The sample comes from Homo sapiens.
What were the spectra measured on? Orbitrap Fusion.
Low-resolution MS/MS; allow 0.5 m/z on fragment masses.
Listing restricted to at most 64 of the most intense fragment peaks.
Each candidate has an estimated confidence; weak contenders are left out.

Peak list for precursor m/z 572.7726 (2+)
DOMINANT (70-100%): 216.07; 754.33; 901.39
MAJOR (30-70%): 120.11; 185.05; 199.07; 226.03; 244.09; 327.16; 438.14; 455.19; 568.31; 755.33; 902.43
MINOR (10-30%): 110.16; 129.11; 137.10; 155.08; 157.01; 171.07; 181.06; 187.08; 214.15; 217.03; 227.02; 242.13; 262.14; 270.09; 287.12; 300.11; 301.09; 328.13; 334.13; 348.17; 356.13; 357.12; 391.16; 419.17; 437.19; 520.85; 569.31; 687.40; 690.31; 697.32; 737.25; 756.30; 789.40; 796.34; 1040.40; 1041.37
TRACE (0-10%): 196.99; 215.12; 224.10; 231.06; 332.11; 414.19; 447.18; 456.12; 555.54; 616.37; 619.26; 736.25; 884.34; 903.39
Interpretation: NEFGEIQGDK[Label:13C(6)15N(2)] (confidence 0.99)
PTMs: a heavy SILAC label on K10
Monoisotopic mass: 1143.5288 Da
Explained intensity: 61%
Bonds covered: 8 of 9
Precursor neutral mass: 1143.531 Da
What each peak is:
F immonium	120.11
y1-H2O	137.10
y1	155.08
a2	216.07
b2-H2O	226.03
b2	244.09
y2	270.09
y3	327.16
b3	391.16
y4-H2O	437.19
y4-NH3	438.14
y4	455.19
y4 isotope	456.12
y5	568.31
y5 isotope	569.31
b6	690.31
y6	697.32
y7	754.33
y7 isotope	755.33
y8-NH3	884.34
y8	901.39
y8 isotope	902.43